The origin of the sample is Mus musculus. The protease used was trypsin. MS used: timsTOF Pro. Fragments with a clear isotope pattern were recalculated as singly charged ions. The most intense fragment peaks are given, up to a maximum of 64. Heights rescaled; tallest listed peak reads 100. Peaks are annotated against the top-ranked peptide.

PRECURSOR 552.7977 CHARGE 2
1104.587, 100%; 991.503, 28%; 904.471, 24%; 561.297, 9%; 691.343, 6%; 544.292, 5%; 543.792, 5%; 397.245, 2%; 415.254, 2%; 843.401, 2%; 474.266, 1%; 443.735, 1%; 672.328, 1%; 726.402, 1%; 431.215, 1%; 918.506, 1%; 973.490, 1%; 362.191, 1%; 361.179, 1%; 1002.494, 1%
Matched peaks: 361.179 [y3]; 474.266 [y4]; 561.297 [y5]; 904.471 [y7]; 991.503 [y8]; 415.254 [b3]; 544.292 [b4]; 672.328 [y6-H2O]; 443.735 [y7-H2O++]; 973.490 [y8-H2O]; 397.245 [b3-H2O]; 726.402 [b6-H2O]; 543.792 [precursor-H2O++]; 1104.587 [precursor]; 431.215 [int(SK[+86.0368]E)]
Proposed peptide: ISK[+86.0368]ESLADR (0.90)
Modifications: hydroxyisobutyrylation on K3; Calculated monoisotopic mass: 1103.5823 Da; Precursor mass error: -1.3 ppm; Intensity explained: 95%; Cleavages seen: 6 of 8; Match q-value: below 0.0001; From protein: Heterogeneous nuclear ribonucleoprotein U-like protein 2 (Hnrnpul2, Q00PI9); Protein positions: 387-395; Protein's organism: Mus musculus; Measured neutral mass: 1103.581 Da; Order taken from the database: A7-R9